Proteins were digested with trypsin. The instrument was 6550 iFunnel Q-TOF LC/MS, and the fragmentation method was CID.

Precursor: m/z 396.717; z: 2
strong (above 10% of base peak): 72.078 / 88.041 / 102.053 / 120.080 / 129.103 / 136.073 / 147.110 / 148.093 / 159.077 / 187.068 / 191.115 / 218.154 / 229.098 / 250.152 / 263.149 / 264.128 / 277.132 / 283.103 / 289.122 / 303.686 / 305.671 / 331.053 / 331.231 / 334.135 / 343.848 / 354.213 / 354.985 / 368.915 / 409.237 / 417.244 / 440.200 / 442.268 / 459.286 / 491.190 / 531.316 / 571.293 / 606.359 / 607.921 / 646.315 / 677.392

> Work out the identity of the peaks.
147.11	y1
218.15	y2
331.23	y3
459.29	y4
606.36	y5
303.69	y5++
677.39	y6
187.07	b2
334.14	b3
646.32	b6
442.27	y4-NH3
88.04	a1
159.08	a2
120.08	imm(F)

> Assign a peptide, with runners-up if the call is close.
DAFQLAK
Est. probability: 99%
Not ruled out: none in contention